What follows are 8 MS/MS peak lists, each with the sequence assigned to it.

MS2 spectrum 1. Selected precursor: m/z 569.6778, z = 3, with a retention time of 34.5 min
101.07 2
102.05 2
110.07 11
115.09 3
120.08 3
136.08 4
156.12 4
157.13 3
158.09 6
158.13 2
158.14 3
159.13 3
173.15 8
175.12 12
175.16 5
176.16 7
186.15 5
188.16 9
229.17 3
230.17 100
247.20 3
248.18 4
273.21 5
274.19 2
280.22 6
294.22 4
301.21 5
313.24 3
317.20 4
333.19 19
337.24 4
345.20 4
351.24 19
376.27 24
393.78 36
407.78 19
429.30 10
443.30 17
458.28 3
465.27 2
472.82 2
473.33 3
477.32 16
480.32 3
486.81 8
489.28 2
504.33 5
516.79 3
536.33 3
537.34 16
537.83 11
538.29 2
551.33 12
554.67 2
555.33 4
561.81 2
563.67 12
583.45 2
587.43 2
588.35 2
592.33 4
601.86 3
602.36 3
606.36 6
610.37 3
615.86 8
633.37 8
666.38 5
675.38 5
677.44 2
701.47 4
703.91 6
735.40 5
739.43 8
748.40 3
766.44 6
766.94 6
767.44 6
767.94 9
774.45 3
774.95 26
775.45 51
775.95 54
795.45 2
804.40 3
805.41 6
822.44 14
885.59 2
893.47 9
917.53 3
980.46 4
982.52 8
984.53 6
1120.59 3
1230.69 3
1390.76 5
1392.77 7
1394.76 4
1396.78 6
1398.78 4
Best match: [TMT6plex]-K[TMT6plex]NLASEETK[TMT6plex] (prob. 0.99)
Ion assignments: 376.27 y1+, 477.32 y2+, 606.36 y3+, 735.40 y4+, 822.44 y5+, 893.47 y6+, 1120.59 y8+, 587.43 b1+, 294.22 b1++, 701.47 b2+, 351.24 b2++, 407.78 b3++, 885.59 b4+, 443.30 b4++, 486.81 b5++, 551.33 b6++, 615.86 b7++, 666.38 b8++, 588.35 y3-H2O+, 805.41 y5-NH3+, 563.67 precursor-H2O+++, 102.05 Imm-E, 230.17 tag ion

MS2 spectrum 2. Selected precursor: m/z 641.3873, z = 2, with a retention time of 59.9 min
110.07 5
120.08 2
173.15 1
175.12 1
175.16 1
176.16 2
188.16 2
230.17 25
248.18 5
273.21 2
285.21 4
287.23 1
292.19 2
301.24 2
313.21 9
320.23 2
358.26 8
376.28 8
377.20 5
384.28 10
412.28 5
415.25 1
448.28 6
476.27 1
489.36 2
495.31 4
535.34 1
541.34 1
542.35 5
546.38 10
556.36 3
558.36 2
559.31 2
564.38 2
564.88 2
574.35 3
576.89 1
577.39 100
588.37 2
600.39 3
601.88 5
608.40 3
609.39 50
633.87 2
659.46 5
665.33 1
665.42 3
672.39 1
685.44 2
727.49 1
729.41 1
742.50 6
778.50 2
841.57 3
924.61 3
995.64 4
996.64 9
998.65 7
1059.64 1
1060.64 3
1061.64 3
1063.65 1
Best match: [TMT6plex]-M[Oxidation]VM[Oxidation]LGLK[TMT6plex] (prob. 0.90)
Ion assignments: 376.28 y1+, 489.36 y2+, 546.38 y3+, 659.46 y4+, 377.20 b1+, 476.27 b2+, 358.26 y1-H2O+, 742.50 y5-CH4SO+, 841.57 y6-CH4SO+, 412.28 b2-CH4SO+, 559.31 b3-CH4SO+, 672.39 b4-CH4SO+, 729.41 b5-CH4SO+, 448.28 a2+, 609.39 precursor-CH4SO++, 230.17 tag ion

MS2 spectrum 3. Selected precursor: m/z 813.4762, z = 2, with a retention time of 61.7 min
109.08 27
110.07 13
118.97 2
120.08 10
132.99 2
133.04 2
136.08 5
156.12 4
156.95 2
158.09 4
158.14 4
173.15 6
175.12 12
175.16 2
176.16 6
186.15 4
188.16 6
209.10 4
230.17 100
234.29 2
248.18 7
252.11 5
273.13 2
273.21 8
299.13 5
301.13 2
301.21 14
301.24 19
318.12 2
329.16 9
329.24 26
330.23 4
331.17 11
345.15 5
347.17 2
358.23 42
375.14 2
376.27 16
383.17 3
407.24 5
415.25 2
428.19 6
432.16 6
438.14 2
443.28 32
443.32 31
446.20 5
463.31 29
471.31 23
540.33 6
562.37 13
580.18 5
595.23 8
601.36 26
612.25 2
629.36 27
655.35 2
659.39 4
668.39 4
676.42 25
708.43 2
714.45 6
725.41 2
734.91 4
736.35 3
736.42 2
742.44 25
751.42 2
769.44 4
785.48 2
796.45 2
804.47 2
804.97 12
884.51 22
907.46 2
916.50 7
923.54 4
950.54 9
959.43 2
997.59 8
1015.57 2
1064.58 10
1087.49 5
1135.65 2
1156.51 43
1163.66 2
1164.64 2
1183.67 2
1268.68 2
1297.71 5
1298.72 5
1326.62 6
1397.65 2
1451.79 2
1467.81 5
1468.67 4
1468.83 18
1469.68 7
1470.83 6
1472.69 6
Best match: [TMT6plex]-VNWLAHNVSK[TMT6plex] (prob. 0.99)
Ion assignments: 376.27 y1+, 463.31 y2+, 562.37 y3+, 676.42 y4+, 407.24 y5++, 884.51 y6+, 997.59 y7+, 1183.67 y8+, 1297.71 y9+, 329.24 b1+, 443.28 b2+, 629.36 b3+, 742.44 b4+, 950.54 b6+, 1064.58 b7+, 1163.66 b8+, 659.39 y4-NH3+, 725.41 b4-NH3+, 796.45 b5-NH3+, 301.24 a1+, 601.36 a3+, 714.45 a4+, 1135.65 a8+, 804.47 precursor-H2O++, 804.97 precursor-NH3++, 110.07 Imm-H, 230.17 tag ion, 1298.72 y9+ isotope

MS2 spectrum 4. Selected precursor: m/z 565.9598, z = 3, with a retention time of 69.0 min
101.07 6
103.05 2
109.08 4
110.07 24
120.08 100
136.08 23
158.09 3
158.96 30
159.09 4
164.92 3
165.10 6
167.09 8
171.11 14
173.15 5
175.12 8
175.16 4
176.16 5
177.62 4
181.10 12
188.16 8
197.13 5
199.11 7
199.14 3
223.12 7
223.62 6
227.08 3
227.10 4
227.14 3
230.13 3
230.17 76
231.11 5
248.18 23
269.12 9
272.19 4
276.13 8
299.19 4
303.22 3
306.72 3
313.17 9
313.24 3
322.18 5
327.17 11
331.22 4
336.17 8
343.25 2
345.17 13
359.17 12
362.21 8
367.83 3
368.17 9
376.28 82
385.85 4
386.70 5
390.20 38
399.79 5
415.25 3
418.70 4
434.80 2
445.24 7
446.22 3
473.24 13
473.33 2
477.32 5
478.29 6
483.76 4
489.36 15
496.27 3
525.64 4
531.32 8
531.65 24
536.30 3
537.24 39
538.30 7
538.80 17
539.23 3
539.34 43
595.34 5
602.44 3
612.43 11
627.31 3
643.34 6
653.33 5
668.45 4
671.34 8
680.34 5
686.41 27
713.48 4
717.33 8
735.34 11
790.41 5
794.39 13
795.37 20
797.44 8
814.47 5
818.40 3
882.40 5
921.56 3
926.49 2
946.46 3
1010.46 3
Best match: [TMT6plex]-C[Carbamidomethyl]M[Oxidation]PTFQFYK[TMT6plex] (prob. 0.99)
Ion assignments: 376.28 y1+, 539.34 y2+, 686.41 y3+, 814.47 y4+, 390.20 b1+, 537.24 b2+, 735.34 b4+, 882.40 b5+, 1010.46 b6+, 797.44 y4-NH3+, 473.24 b2-CH4SO+, 671.34 b4-CH4SO+, 717.33 b4-H2O+, 818.40 b5-CH4SO+, 946.46 b6-CH4SO+, 362.21 a1+, 101.07 Imm-Q, 120.08 Imm-F, 136.08 Imm-Y, 230.17 tag ion

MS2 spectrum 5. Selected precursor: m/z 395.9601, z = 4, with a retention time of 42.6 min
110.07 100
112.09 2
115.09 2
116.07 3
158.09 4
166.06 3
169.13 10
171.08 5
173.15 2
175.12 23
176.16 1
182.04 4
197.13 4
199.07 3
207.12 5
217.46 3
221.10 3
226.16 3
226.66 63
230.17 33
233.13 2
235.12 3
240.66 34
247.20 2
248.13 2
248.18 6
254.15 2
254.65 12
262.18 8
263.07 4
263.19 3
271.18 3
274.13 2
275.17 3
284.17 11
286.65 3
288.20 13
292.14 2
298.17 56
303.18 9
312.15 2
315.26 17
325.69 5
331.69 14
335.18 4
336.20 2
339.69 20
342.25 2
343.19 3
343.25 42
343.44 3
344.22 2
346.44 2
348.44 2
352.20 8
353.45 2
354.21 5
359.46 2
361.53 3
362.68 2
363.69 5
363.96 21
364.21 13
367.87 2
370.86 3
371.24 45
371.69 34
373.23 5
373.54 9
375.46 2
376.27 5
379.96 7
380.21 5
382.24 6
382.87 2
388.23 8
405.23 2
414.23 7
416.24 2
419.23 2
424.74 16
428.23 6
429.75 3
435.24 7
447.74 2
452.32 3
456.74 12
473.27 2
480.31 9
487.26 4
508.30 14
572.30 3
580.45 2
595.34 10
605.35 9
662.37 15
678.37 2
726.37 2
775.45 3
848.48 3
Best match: [TMT6plex]-LHDM[Oxidation]LGPHM[Oxidation]LR (prob. 0.99)
Ion assignments: 175.12 y1+, 288.20 y2+, 435.24 y3+, 572.30 y4+, 286.65 y4++, 335.18 y5++, 726.37 y6+, 363.69 y6++, 343.25 b1+, 480.31 b2+, 240.66 b2++, 595.34 b3+, 298.17 b3++, 371.69 b4++, 428.23 b5++, 456.74 b6++, 382.87 b8+++, 158.09 y1-NH3+, 271.18 y2-NH3+, 371.24 y3-CH4SO+, 508.30 y4-CH4SO+, 254.65 y4-CH4SO++, 605.35 y5-CH4SO+, 303.18 y5-CH4SO++, 662.37 y6-CH4SO+, 331.69 y6-CH4SO++, 775.45 y7-CH4SO+, 678.37 b4-CH4SO+, 362.68 b4-H2O++, 419.23 b5-H2O++, 848.48 b6-CH4SO+, 447.74 b6-H2O++, 315.26 a1+, 452.32 a2+, 379.96 precursor-CH4SO++++, 207.12 int(PH-CO), 235.12 int(PH), 263.07 int(DM[Oxidation]), 292.14 int(GPH), 110.07 Imm-H, 112.09 Imm-R-NH3, 230.17 tag ion, 380.21 precursor-CH4SO++++ isotope

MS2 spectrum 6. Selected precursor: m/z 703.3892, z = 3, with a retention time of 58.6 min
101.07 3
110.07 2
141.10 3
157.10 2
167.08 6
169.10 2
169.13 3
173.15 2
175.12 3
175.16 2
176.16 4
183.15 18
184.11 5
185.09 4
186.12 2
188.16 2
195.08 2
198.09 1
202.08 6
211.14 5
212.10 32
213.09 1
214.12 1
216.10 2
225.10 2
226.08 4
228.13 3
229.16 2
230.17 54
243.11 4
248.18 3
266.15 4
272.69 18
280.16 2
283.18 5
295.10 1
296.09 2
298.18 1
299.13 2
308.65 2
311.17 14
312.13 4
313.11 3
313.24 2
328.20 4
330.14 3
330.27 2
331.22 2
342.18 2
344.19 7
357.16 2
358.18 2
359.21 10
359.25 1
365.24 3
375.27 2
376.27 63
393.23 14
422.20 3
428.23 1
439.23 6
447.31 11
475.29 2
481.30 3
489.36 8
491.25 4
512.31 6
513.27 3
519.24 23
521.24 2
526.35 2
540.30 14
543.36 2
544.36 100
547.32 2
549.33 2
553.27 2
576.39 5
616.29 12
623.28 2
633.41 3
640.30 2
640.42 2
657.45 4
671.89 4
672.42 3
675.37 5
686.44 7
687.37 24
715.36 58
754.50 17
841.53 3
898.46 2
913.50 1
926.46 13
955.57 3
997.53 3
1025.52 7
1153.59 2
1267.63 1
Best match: [TMT6plex]-EC[Carbamidomethyl]PVPNVQNSPIPAK[TMT6plex] (prob. 0.99)
Ion assignments: 376.27 y1+, 447.31 y2+, 544.36 y3+, 272.69 y3++, 657.45 y4+, 754.50 y5+, 841.53 y6+, 955.57 y7+, 359.21 b1+, 519.24 b2+, 616.29 b3+, 715.36 b4+, 926.46 b6+, 1025.52 b7+, 1153.59 b8+, 1267.63 b9+, 359.25 y1-NH3+, 526.35 y3-H2O+, 640.42 y4-NH3+, 331.22 a1+, 491.25 a2+, 687.37 a4+, 898.46 a6+, 997.53 a7+, 141.10 int(PA-CO), 157.10 int(SP-CO), 167.08 int(SP-H2O), 169.10 int(PA), 183.15 int(PI-CO), 184.11 int(PN-CO), 185.09 int(SP), 186.12 int(NV-CO), 202.08 int(NS), 211.14 int(PI), 212.10 int(PN), 214.12 int(NV), 228.13 int(VQ), 243.11 int(QN), 280.16 int(SPI-H2O), 298.18 int(SPI), 299.13 int(NSP), 311.17 int(VPN), 312.13 int(QNS-H2O), 330.14 int(QNS), 342.18 int(NVQ), 357.16 int(C[Carbamidomethyl]PV), 439.23 int(PNVQ), 553.27 int(PNVQN), 640.30 int(PNVQNS), 101.07 Imm-Q, 230.17 tag ion

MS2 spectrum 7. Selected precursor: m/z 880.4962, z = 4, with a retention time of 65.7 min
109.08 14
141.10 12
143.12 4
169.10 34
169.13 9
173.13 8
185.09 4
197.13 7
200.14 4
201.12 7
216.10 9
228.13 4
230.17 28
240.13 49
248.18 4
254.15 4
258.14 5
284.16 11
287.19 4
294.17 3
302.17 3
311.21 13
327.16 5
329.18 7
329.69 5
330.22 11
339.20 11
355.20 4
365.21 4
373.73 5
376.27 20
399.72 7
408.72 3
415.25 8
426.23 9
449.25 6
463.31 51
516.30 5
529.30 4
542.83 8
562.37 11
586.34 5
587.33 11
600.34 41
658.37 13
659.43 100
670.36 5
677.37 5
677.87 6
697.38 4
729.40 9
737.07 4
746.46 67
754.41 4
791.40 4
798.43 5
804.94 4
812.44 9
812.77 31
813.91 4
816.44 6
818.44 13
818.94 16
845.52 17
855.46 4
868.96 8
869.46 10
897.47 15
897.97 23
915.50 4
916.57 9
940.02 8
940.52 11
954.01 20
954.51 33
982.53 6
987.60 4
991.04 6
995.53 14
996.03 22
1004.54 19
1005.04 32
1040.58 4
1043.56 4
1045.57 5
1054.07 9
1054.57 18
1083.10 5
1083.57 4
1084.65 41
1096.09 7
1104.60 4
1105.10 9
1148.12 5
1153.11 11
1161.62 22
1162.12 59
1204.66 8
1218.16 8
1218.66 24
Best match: [TMT6plex]-GQTAAASVQRPGPGQTGLTVTNLPAAVSPVSK[TMT6plex] (prob. 0.99)
Ion assignments: 376.27 y1+, 463.31 y2+, 562.37 y3+, 659.43 y4+, 330.22 y4++, 746.46 y5+, 373.73 y5++, 845.52 y6+, 916.57 y7+, 987.60 y8+, 1084.65 y9+, 542.83 y9++, 287.19 b1+, 415.25 b2+, 516.30 b3+, 587.33 b4+, 658.37 b5+, 729.40 b6+, 816.44 b7+, 915.50 b8+, 1043.56 b9+, 600.34 b10++, 677.37 b12++, 754.41 b14++, 818.44 b15++, 868.96 b16++, 897.47 b17++, 954.01 b18++, 1004.54 b19++, 1054.07 b20++, 1104.60 b21++, 1161.62 b22++, 1218.16 b23++, 798.43 b7-H2O+, 995.53 b19-H2O++, 996.03 b19-NH3++, 1096.09 b21-NH3++, 1153.11 b22-NH3++, 141.10 int(PA-CO), 169.10 int(PA), 169.13 int(PV-CO), 173.13 int(TV-CO), 185.09 int(SP), 197.13 int(PV), 200.14 int(VQ-CO), 201.12 int(TV), 216.10 int(TN), 228.13 int(VQ), 240.13 int(PAA), 258.14 int(ASV), 284.16 int(VSP), 302.17 int(TVT), 329.18 int(TNL), 339.20 int(PAAV), 355.20 int(AVSP), 426.23 int(TNLP), 230.17 tag ion, 677.87 b12++ isotope, 818.94 b15++ isotope, 869.46 b16++ isotope, 897.97 b17++ isotope, 954.51 b18++ isotope, 1005.04 b19++ isotope, 1054.57 b20++ isotope, 1105.10 b21++ isotope, 1162.12 b22++ isotope

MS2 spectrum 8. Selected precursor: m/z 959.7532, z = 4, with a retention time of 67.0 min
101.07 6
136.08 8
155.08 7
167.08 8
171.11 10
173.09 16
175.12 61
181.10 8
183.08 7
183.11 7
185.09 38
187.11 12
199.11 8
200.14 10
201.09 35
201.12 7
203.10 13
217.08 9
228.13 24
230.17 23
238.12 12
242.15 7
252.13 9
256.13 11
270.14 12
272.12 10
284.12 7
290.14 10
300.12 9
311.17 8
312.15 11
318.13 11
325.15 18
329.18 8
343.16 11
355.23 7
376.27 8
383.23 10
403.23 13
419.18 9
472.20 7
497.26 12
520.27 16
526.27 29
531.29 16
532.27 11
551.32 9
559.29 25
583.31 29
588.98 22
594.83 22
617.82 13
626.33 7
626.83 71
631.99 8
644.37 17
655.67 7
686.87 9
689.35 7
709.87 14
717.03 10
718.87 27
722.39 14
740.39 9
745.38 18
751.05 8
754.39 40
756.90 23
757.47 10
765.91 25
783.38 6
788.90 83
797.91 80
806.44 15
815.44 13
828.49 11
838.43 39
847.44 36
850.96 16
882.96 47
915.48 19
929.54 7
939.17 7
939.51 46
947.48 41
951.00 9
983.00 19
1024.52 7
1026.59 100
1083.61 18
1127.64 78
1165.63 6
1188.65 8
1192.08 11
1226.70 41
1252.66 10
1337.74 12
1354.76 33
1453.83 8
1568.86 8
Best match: [TMT6plex]-M[Oxidation]K[TMT6plex]GSASESPSASVAEATTTDVQVTPTALLQLDR (prob. 0.99)
Ion assignments: 175.12 y1+, 290.14 y2+, 403.23 y3+, 531.29 y4+, 644.37 y5+, 828.49 y7+, 929.54 y8+, 1026.59 y9+, 1127.64 y10+, 1226.70 y11+, 1354.76 y12+, 1453.83 y13+, 1568.86 y14+, 1165.63 b7+, 583.31 b7++, 1252.66 b8+, 626.83 b8++, 718.87 b10++, 754.39 b11++, 797.91 b12++, 847.44 b13++, 882.96 b14++, 947.48 b15++, 983.00 b16++, 1192.08 b20++, 1337.74 y12-NH3+, 1188.65 b8-CH4SO+, 617.82 b8-H2O++, 709.87 b10-H2O++, 745.38 b11-H2O++, 788.90 b12-H2O++, 838.43 b13-H2O++, 1024.52 b17-H2O++, 155.08 int(AT-H2O), 167.08 int(SP-H2O), 171.11 int(VA), 173.09 int(AT), 181.10 int(TP-H2O), 183.08 int(AE-H2O), 183.11 int(VT-H2O), 185.09 int(SP), 187.11 int(SV), 199.11 int(TP), 200.14 int(VQ-CO), 201.09 int(AE), 201.12 int(VT), 203.10 int(TT), 217.08 int(SE), 228.13 int(VQ), 238.12 int(PSA-H2O), 242.15 int(LQ), 252.13 int(PTA-H2O), 256.13 int(PSA), 270.14 int(PTA), 272.12 int(SPS), 300.12 int(TTD-H2O), 311.17 int(QVT-H2O), 318.13 int(TTD), 329.18 int(QVT), 343.16 int(DVQ), 355.23 int(LLQ), 383.23 int(PTAL), 419.18 int(TTTD), 101.07 Imm-Q, 230.17 tag ion

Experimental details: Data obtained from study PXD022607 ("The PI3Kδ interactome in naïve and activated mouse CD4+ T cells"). The sample material stems from Mus musculus. Sample conditions: material: CD4+ T cell blasts; extract: streptavidin affinity purification; mixed: p110δ-AviTag vs control pull-down, unstimulated vs TCR-stimulated. Digestion: trypsin. Peptides were fragmented with HCD and the spectra were recorded on Q Exactive Plus.